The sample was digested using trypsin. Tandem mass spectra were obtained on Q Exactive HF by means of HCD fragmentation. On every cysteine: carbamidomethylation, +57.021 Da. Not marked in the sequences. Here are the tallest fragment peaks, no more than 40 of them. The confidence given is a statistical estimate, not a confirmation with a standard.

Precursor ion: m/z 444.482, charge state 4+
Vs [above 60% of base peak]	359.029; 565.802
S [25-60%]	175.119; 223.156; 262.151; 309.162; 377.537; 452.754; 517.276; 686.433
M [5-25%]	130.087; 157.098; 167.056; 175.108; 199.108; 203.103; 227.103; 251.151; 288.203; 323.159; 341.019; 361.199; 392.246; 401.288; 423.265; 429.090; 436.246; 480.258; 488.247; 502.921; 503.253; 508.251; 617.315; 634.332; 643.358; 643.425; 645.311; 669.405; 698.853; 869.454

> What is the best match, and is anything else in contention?
HIQEHPEFIRPESR, probability 99%

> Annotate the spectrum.
565.802 [y9^2+] | 517.276 [y8^2+] | 452.754 [y7^2+] | 262.151 [y2] | 175.119 [y1] | 223.156 [a2] | 377.537 [y9^3+] | 488.247 [y4] | 508.251 [b4] | 251.151 [b2] | 361.199 [b3-18] | 199.108 [internal PE-28] | 227.103 [internal PE] | 634.332 [y10^2+] | 323.159 [b5^2+] | 617.315 [a5] | 643.358 [internal PEFIR] | 698.853 [y11^2+] | 645.311 [b5] | 480.258 [a4]

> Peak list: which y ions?
y1, y2, y4, y7, y8, y9, y10 and y11.

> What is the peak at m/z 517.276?
Ion: y8^2+. m/z: 517.276. Corresponds to the last 8 residues (EFIRPESR), charge 2+.

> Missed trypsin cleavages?
Zero.